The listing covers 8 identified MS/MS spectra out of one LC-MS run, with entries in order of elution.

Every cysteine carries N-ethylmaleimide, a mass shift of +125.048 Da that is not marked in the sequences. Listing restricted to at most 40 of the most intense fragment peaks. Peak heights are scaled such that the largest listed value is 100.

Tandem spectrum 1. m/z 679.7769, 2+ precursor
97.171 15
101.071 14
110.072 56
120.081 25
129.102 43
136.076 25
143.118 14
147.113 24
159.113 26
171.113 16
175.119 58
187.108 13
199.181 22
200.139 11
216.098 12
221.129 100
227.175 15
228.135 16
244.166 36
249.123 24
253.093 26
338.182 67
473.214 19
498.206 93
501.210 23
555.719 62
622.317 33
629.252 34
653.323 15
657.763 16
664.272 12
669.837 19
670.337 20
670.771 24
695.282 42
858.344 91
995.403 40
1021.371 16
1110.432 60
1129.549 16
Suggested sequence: TFDHYCEYR
Conf.: high, 99%
Lower-ranked matches: none
Share of listed intensity explained: 69% | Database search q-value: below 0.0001 | Source protein: Dynein heavy chain, cytoplasmic (Dhc64C, P37276)
What each peak is:
  221.129 a2
  498.206 y6++
  858.344 y5
  338.182 y2
  555.719 y7++
  1110.432 y7
  175.119 y1
  110.072 imm H
  695.282 y4
  995.403 y6
  629.252 y8++
  253.093 int(DH)
  120.081 imm F
  136.076 imm Y
  670.771 p-H2O++
  249.123 b2
  501.210 b4
  473.214 a4
  1021.371 b7
  664.272 b5

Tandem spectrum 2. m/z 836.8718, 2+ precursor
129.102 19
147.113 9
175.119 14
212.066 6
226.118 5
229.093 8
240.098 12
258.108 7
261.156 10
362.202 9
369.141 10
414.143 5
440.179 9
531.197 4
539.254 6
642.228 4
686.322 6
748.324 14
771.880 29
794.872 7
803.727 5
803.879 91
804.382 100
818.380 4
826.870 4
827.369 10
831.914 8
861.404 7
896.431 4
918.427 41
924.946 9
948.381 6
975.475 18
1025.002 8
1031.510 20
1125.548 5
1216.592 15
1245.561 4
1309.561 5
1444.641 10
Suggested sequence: NNCGQLGLNDETNR
Conf.: high, 99%
Lower-ranked matches: none
Share of listed intensity explained: 25% | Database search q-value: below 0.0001 | Source protein: HECT and RLD domain containing E3 ubiquitin ligase 4, isoform C (Herc4, E8NHA2)
What each peak is:
  918.427 y8
  1031.510 y9
  1216.592 y11
  175.119 y1
  748.324 y6
  1444.641 y12
  229.093 b2
  861.404 y7
  212.066 b2-NH3
  414.143 int(CGQ)
  642.228 b5

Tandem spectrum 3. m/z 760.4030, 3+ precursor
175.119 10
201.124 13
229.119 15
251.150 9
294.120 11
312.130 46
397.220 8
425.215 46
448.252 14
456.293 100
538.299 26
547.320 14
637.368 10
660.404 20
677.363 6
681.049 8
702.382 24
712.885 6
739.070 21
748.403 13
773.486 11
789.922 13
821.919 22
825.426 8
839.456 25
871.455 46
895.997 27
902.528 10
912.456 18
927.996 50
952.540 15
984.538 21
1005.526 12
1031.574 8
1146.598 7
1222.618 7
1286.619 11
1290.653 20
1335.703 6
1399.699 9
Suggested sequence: SSHLIVM[Oxidation]AATNRPNSIDPALR
Conf.: fairly high, 90%
Lower-ranked matches: none
Share of listed intensity explained: 77% | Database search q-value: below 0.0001
What each peak is:
  456.293 y4
  927.996 y17++
  425.215 b4
  312.130 b3
  871.455 y16++
  895.997 y17-CH4SO++
  538.299 b5
  839.456 y16-CH4SO++
  702.382 y19+++
  821.919 y15++
  984.538 y18++
  739.070 p-CH4SO+++
  912.456 b17++
  952.540 y18-CH4SO++
  201.124 int(SI)
  789.922 y15-CH4SO++
  748.403 y14++
  294.120 b3-H2O
  175.119 y1
  637.368 b6
  251.150 int(HL)
  397.220 a4
  677.363 y12++
  1335.703 y12-H2O
  712.885 y13++
Likely also present: VEGSDEEIIVATTR, 2+, precursor 759.89. Ions: b2 229.119, y4 448.252, y5 547.320, y6 660.404, y7 773.486, y8 902.528, y9 1031.574, y10 1146.598, y12 1290.653

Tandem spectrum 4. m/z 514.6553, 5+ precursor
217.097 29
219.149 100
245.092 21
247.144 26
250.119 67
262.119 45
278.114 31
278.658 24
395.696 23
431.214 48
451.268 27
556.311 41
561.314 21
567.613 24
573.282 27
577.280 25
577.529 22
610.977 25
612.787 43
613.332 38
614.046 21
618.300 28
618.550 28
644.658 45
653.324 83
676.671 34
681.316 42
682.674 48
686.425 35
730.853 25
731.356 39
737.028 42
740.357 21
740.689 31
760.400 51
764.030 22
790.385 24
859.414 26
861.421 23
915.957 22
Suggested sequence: VFNYNTLEKVHSFEAHSDYLR
Conf.: high, 99%
Lower-ranked matches: none
Share of listed intensity explained: 63% | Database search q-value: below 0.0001 | Source protein: Coatomer subunit beta' (beta'COP, O62621)
What each peak is:
  219.149 a2
  653.324 y5
  250.119 int(NY-CO)
  431.214 y7++
  682.674 y17+++
  262.119 int(FN)
  644.658 y16+++
  612.787 y10++
  681.316 y11++
  737.028 y18+++
  731.356 y12++ M+1
  278.114 int(NY)
  451.268 y3
  573.282 y14+++
  859.414 y14++
  247.144 b2
  610.977 y15+++
  730.853 y12++
  790.385 y6
  861.421 y7
  395.696 y6++
  915.957 y15++
Likely also present: LKAPYIVFGPPGTGK, 3+, precursor 515.63. Ions: y6 556.311, y7 613.332, b6 686.425, y8 760.400

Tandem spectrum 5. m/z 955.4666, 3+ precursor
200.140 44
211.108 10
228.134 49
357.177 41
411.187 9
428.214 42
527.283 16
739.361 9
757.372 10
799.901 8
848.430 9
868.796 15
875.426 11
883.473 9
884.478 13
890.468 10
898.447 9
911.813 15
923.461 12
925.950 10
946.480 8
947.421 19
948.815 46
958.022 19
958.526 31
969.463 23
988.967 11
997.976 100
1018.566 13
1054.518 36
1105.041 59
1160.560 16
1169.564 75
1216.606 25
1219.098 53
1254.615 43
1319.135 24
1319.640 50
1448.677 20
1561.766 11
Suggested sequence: NLEAVETLGSTSTICSDKTGTLTQNR
Conf.: high, 99%
Lower-ranked matches: none
Share of listed intensity explained: 77% | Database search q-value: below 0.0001
What each peak is:
  997.976 y18++
  1169.564 y21++
  1105.041 y20++
  1219.098 y22++
  1319.640 y24++ M+1
  228.134 b2
  200.140 a2
  1254.615 y23++
  428.214 b4
  357.177 b3
  1054.518 y19++
  1319.135 y24++
  969.463 y17++
  1448.677 y12
  527.283 b5
  1160.560 y21-H2O++
  1018.566 y9
  875.426 y15++
  1561.766 y13
  988.967 y18-H2O++
  925.950 y16++
  890.468 y8
  211.108 b2-NH3
  757.372 b7
  739.361 b7-H2O
  411.187 b4-NH3

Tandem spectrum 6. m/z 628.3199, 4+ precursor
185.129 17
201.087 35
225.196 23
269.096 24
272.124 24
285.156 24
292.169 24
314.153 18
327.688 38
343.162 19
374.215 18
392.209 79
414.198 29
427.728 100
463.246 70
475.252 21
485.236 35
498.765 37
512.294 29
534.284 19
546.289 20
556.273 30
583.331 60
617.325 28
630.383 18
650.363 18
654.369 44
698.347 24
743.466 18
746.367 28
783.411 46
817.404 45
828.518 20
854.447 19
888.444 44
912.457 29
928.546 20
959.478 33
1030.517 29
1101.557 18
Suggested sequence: RAAAAAAAEAAAAAEAAAAAAAEAAAEQK
Conf.: high, 99%
Lower-ranked matches: none
Share of listed intensity explained: 73% | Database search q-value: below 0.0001
What each peak is:
  427.728 b10++
  392.209 b9++
  463.246 b11++
  583.331 b7
  783.411 b9
  817.404 y8
  888.444 y9
  654.369 b8
  327.688 b8++
  498.765 b12++
  201.087 int(AE)
  959.478 y10
  512.294 b6
  1030.517 y11
  746.367 y7
  617.325 y6
  272.124 int(AAE)
  285.156 int(AAAA)
  292.169 b7++
  475.252 y4
  546.289 y5
  343.162 int(AAAE)
  854.447 b10
  534.284 b13++
  1101.557 y12

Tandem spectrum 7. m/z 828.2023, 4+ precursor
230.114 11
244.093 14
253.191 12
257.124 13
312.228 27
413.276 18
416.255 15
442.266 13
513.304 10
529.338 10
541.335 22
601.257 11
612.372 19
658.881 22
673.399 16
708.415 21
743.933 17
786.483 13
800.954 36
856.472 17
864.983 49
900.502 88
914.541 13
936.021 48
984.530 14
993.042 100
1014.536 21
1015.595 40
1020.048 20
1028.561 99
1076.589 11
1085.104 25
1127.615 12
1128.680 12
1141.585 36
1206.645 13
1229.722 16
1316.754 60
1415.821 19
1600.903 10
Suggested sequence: VLVTGAAGTQDQLANAAQNAVSTITQLAEAVKR
Conf.: high, 99%
Lower-ranked matches: none
Share of listed intensity explained: 90% | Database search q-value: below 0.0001
What each peak is:
  993.042 y19++
  1028.561 y20++
  900.502 y17++
  1316.754 y12
  864.983 y16++
  936.021 y18++
  1015.595 y9
  1141.585 b12
  800.954 y15++
  312.228 b3
  1085.104 y21++
  541.335 b6
  658.881 y12++
  708.415 y13++
  1020.048 y20-NH3++
  612.372 b7
  1415.821 y13
  413.276 b4
  856.472 y16-NH3++
  743.933 y14++
  673.399 y6
  1229.722 y11
  984.530 y19-NH3++
  244.093 int(QD)
  786.483 y7
  1206.645 y23++
  914.541 y8
  257.124 int(ANA)
  1128.680 y10
  1076.589 y21-NH3++
  230.114 int(TQ)
  1600.903 y15

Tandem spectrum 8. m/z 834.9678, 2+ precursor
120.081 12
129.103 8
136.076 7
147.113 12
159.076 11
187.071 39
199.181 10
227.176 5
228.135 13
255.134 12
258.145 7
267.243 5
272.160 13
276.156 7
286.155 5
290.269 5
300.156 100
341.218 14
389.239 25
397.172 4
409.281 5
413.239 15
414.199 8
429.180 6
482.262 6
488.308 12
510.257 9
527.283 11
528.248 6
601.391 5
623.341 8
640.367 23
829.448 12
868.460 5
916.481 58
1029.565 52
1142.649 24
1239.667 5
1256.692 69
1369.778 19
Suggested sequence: DALINLISCLVLEK
Conf.: high, 99%
Lower-ranked matches: none
Share of listed intensity explained: 89% | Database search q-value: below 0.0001
What each peak is:
  300.156 b3
  1256.692 y10
  916.481 y7
  1029.565 y8
  187.071 b2
  389.239 y3
  1142.649 y9
  640.367 b6
  1369.778 y11
  413.239 b4
  341.218 int(LIN)
  272.160 a3
  228.135 int(IN)
  488.308 y4
  829.448 y6
  147.113 y1
  159.076 a2
  527.283 b5
  199.181 int(LI-CO)
  510.257 b5-NH3
  623.341 b6-NH3
  129.103 y1-H2O
  276.156 y2
  258.145 y2-H2O
  429.180 int(ISC)
  528.248 int(SCLV)
  227.176 int(LI)
  601.391 y5
  1239.667 y10-NH3

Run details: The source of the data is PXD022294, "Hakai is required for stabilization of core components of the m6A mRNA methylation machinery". The biological source of the sample is Drosophila melanogaster. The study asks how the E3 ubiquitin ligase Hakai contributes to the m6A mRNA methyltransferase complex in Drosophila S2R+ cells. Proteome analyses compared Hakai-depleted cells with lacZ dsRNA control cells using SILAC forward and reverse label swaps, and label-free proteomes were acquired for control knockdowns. Sample conditions: strain: S2R+; material: cells; genotype: control knockdown (lacZ dsRNA). Digested with trypsin. The instrument was Q Exactive Plus, and the fragmentation method was HCD.